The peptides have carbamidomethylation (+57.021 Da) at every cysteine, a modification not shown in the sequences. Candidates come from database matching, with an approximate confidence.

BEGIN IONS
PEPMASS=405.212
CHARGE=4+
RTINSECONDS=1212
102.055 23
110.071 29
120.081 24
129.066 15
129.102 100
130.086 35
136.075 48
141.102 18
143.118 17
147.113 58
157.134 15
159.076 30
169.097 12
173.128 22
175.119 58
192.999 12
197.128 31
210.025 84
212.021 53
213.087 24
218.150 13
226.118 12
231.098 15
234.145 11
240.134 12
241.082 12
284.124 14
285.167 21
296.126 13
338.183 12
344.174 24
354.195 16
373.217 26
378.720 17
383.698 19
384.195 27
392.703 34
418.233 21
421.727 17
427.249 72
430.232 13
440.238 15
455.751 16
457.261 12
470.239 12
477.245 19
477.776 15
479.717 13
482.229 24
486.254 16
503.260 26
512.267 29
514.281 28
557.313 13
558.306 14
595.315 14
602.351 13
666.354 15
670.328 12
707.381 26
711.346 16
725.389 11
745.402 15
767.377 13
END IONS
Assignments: immonium E 102.055, y1-H2O 129.102, y1-NH3 130.086, y1 147.113, y2 234.145, PAA internal 240.134, b6²⁺ 344.174, b7-H2O²⁺ 383.698, b7²⁺ 392.703, y4-CH4SO 418.233, y4 482.229, b10-H2O²⁺ 503.260, b10²⁺ 512.267, y5 595.315, y6-CH4SO 602.351, y6 666.354, b7-NH3 767.377
Putative peptide: RGDKETPPAALM(+15.99)TSK
Match probability: 0.99
Chemical formula: C67H116N20O24S | Calculated monoisotopic mass: 1616.8192 Da | Explained intensity: 31% | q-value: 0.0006 | Source protein: Protein PRRC2A (Prrc2a, Q7TSC1) | Position in protein: 1331-1345 | Observed mass: 1616.819 Da | Residues whose order the peaks leave open: R1-T6, P8-A9, M12-T13

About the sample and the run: The sample under study is from Mus musculus. Conditions of this sample: material: keratinocytes; genotype: Cre-inducible TurboID-MAP3K1 transgenic. Cleaved with trypsin. Note that the data were acquired on Orbitrap Eclipse with HCD fragmentation.